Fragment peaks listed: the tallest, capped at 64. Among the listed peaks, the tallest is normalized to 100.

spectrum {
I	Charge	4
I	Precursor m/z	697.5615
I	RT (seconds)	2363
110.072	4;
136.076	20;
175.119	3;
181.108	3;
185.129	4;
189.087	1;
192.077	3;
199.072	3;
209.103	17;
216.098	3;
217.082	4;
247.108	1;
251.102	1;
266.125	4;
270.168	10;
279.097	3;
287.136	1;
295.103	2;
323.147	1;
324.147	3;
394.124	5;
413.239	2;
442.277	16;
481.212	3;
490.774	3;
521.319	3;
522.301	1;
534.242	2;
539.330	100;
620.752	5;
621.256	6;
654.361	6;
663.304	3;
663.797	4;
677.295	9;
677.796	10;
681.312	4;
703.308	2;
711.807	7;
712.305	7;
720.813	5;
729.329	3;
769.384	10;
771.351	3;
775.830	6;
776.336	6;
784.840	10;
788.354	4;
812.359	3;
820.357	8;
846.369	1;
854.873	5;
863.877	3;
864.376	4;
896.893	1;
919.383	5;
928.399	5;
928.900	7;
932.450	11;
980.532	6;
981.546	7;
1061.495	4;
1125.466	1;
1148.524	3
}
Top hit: AHGGPNFMM[Oxidation]HSGISQASEYDDPPGLR, probability 80%; AHGGPNFM[Oxidation]MHSGISQASEYDDPPGLR, probability 20%
Positional isomers that this scan does not fully resolve.
Source protein: CCR4-NOT transcription complex subunit 1 (CNOT1, A5YKK6)
Position in protein: 1824-1849
Ions assigned (best match): immonium H = 110.072; immonium Y = 136.076; y1 = 175.119; a2 = 181.108; internal SE-CO = 189.087; internal SE-H2O = 199.072; b2 = 209.103; internal SQ = 216.098; internal SE = 217.082; internal YD-CO = 251.102; b3 = 266.125; y5(2+) = 270.168; internal YD = 279.097; internal SQA = 287.136; b4 = 323.147; internal YDD = 394.124; y4 = 442.277; y5-NH3 = 522.301; b6 = 534.242; y5 = 539.330; b12(2+) = 620.752; b12(2+) M+1 = 621.256; y6 = 654.361; b7-H2O = 663.304; b13(2+) = 677.295; b13(2+) M+1 = 677.796; b7 = 681.312; b14-H2O(2+) = 711.807; b14-NH3(2+) = 712.305; b14(2+) = 720.813; y7 = 769.384; b15-H2O(2+) = 775.830; b15-H2O(2+) M+1 = 776.336; b15(2+) = 784.840; b8 = 812.359; b16(2+) = 820.357; b17-H2O(2+) = 854.873; b17(2+) = 863.877; b17(2+) M+1 = 864.376; b18-H2O(2+) = 919.383; b18(2+) = 928.399; b18(2+) M+1 = 928.900; y8 = 932.450; y9 = 1061.495; y10 = 1148.524

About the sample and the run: The sample material stems from Homo sapiens. The digesting enzyme was trypsin. Fragment ions were generated by HCD.